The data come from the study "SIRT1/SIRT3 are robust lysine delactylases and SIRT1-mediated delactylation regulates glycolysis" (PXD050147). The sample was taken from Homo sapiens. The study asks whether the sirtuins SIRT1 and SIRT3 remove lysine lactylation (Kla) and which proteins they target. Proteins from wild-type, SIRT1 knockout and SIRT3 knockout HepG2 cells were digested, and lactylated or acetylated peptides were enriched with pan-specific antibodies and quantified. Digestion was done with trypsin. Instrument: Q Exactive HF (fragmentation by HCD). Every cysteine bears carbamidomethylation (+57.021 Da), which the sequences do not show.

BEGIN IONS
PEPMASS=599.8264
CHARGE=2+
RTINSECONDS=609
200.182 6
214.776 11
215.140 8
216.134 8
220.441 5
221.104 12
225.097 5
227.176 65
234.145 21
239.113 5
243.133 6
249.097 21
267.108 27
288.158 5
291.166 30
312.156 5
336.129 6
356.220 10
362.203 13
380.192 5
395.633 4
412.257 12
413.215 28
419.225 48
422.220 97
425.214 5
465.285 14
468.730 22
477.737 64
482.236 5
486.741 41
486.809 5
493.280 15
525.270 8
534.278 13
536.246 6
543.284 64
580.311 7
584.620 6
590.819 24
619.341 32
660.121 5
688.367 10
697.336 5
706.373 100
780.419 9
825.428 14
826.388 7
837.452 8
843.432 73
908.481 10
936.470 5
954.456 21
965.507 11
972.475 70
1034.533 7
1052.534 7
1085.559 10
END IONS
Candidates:
#1 LLEHSK(+72.02)GAGSK (0.75)
Peak annotations:
234.15 y2
291.17 y3
362.20 y4
419.23 y5
619.34 y6
706.37 y7
843.43 y8
422.22 y8++
972.48 y9
486.74 y9++
1085.56 y10
543.28 y10++
227.18 b2
356.22 b3
493.28 b4
580.31 b5
780.42 b6
837.45 b7
908.48 b8
965.51 b9
1052.53 b10
216.13 y2-H2O
688.37 y7-H2O
825.43 y8-H2O
413.22 y8-H2O++
954.46 y9-H2O
477.74 y9-H2O++
534.28 y10-H2O++
1034.53 b10-H2O
465.29 a4
590.82 p-H2O++
215.14 int. LE-CO
225.10 int. HS
239.11 int. EH-CO
243.13 int. LE
249.10 int. EH-H2O
267.11 int. EH
288.16 int. SK(+72.02)
380.19 int. LEH
425.21 int. HSK(+72.02)
482.24 int. HSK(+72.02)G